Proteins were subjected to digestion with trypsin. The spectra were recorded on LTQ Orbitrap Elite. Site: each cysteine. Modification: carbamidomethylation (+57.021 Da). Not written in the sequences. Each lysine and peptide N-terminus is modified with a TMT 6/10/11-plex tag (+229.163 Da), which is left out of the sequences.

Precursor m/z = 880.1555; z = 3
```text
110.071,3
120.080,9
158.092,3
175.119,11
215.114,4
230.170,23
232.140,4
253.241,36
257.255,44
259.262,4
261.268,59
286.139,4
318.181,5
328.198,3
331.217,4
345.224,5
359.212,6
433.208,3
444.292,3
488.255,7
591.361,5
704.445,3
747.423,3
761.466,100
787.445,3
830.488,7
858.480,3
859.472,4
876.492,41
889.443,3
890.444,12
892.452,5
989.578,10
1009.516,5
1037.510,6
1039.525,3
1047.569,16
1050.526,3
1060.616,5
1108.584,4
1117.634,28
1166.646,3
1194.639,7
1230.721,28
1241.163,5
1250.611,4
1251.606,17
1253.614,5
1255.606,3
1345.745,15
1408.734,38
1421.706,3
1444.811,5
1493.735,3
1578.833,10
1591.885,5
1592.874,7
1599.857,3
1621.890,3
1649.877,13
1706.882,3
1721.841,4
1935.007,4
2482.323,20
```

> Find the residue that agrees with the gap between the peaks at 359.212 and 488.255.
The observed gap, 129.043, agrees with the residue mass of glutamate (E), 129.043.

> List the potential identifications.
EESKDFVDIGALN[Deamidated]GLFVLGR
Chance of being right: 0.99

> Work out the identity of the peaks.
175.119: y1 +R, 232.140: y2 +G, 345.224: y3 +L, 444.292: y4 +V, 591.361: y5 +F, 704.445: y6 +L, 761.466: y7 +G, 876.492: y8 +N[Deamidated], 989.578: y9 +L, 1060.616: y10 +A, 1117.634: y11 +G, 1230.721: y12 +I, 1345.745: y13 +D, 1444.811: y14 +V, 1591.885: y15 +F, 359.212: b1 +E, 488.255: b2 +E, 1047.569: b5 +SKD, 1194.639: b6 +F, 1408.734: b8 +VD, 1578.833: b10 +IG, 1649.877: b11 +A, 1935.007: b14 +LN[Deamidated]G, 158.092: y1-NH3, 215.114: y2-NH3, 328.198: y3-NH3, 859.472: y8-NH3, 787.445: y15-H2O 2+, 331.217: a1, 1166.646: a6, 1621.890: a11, 286.139: int(DIG), 318.181: int(GLF), 433.208: int(N[Deamidated]GLF), 120.080: imm(F), 230.170: cleaved tag